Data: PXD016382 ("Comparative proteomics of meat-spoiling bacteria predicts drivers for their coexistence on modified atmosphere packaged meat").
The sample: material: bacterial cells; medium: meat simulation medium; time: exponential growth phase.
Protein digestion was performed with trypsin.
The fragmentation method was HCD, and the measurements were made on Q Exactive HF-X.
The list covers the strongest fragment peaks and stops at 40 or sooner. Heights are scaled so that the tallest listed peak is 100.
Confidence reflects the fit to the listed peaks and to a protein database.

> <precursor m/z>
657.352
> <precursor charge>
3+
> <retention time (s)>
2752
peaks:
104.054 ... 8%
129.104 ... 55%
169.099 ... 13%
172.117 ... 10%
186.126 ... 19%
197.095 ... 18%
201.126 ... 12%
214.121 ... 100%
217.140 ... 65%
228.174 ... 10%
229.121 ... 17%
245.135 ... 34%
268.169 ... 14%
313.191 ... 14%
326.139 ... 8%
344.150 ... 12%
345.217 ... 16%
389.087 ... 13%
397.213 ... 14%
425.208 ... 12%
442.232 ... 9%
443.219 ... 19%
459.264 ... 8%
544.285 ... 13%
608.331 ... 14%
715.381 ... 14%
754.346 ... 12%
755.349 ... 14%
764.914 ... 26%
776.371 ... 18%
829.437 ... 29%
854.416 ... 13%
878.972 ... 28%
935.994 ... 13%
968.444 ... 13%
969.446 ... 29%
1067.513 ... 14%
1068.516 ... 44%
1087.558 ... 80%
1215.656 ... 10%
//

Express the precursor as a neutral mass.
Neutral mass = 3 × (m/z − 1.00728) = 1969.034 Da.

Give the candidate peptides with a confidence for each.
VNVEVDVKPTLGMENPTK [fairly confident, 90%]

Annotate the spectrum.
345.217 y3 +PTK; 459.264 y4 +N; 776.371 y7 +GME; 1087.558 y10 +PTL; 544.285 y10++; 1215.656 y11 +K; 608.331 y11++; 715.381 y13++ +DV; 764.914 y14++ +V; 829.437 y15++ +E; 878.972 y16++ +V; 935.994 y17++ +N; 214.121 b2 +VN; 313.191 b3 +V; 442.232 b4 +E; 129.104 y1-H2O; 197.095 b2-NH3; 425.208 b4-NH3; 186.126 a2; 201.126 internal VE-CO; 228.174 internal VK; 229.121 internal VE; 326.139 internal EVD-H2O; 344.150 internal EVD; 443.219 internal VEVD; 104.054 immonium M

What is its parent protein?
RNA methyltransferase, TrmA family (C122C_1358, A0ABM9V6X6, Leuconostoc gasicomitatum), residues 118 to 135; the same sequence is also encoded elsewhere (other genes: 2).